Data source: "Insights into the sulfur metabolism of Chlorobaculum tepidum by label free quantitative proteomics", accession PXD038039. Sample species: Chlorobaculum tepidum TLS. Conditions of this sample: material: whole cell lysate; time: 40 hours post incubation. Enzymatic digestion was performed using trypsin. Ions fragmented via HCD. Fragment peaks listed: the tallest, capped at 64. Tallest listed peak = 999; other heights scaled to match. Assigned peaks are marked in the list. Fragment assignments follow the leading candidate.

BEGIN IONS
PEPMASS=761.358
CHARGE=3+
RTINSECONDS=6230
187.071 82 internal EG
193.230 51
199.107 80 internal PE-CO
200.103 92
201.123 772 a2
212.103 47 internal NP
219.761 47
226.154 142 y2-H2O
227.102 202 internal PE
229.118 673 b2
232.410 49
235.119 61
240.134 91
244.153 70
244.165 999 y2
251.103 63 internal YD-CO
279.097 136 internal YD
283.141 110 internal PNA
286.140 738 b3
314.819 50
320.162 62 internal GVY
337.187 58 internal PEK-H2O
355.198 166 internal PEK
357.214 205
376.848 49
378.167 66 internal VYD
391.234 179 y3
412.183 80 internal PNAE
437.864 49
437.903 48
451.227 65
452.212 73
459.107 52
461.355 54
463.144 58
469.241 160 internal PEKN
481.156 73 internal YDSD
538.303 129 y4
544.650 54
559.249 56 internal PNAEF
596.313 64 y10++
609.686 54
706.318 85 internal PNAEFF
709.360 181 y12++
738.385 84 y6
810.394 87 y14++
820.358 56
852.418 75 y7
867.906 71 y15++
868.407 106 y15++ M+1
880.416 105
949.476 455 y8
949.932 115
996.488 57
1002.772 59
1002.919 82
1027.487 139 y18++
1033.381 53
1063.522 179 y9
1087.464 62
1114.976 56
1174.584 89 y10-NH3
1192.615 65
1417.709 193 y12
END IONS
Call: VEGVYDSDPEKNPNAEFFPK (confidence 99%)
Modifications: none; Formula: C103H148N24O35